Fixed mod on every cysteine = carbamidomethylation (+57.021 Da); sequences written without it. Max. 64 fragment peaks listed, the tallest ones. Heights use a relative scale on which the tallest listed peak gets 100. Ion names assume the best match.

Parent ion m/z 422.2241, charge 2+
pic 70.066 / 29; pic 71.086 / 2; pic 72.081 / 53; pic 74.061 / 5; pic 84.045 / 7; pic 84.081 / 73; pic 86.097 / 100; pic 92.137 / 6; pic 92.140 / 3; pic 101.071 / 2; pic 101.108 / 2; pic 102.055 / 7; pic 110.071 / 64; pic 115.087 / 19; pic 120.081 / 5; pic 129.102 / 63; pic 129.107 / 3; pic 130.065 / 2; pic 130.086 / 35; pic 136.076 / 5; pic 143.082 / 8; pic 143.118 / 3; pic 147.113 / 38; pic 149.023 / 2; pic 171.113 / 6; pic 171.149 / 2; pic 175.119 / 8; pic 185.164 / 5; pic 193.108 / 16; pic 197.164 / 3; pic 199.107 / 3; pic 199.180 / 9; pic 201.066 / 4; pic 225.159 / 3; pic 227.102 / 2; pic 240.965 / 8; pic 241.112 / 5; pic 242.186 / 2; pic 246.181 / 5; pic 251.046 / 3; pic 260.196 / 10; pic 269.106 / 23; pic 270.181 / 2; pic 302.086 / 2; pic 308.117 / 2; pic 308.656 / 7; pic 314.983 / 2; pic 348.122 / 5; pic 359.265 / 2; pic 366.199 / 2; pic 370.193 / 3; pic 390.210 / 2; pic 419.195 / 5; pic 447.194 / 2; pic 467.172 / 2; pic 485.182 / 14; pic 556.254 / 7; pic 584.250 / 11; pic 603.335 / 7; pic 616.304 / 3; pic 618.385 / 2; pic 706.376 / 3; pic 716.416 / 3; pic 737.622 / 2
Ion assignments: 147.113 -> y1 +K, 260.196 -> y2 +L, 359.265 -> y3 +V, 706.376 -> y6 +MTD, 269.106 -> b2 +HM, 485.182 -> b4 +TD, 584.250 -> b5 +V, 129.102 -> y1-18, 130.086 -> y1-17, 242.186 -> y2-18, 467.172 -> b4-18, 241.112 -> a2, 556.254 -> a5, 348.122 -> internal MTD, 72.081 -> imm(V), 74.061 -> imm(T), 84.081 -> imm(K-17), 86.097 -> imm(L/I), 101.108 -> imm(K), 110.071 -> imm(H)
Best match: HMTDVLK
Match confidence: very strong
Competing matches: nothing close
Modified residues: none
Formula: C36H62N10O11S
Error: +1.9 ppm
Bond coverage: 5 of 6
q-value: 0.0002
Precursor neutral mass: 842.434 Da
Order taken from the database: T3-D4

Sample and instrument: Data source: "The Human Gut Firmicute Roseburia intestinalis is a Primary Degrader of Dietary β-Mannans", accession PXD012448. Sample: Roseburia intestinalis L1-82. Sample details: strain: L1-82; genome: PRJNA30005; medium: YCFA with 0.5% acetylated galactoglucomannan; time: mid-exponential phase. Digestion of the proteins employed trypsin. Fragmentation: HCD; instrument: Q Exactive.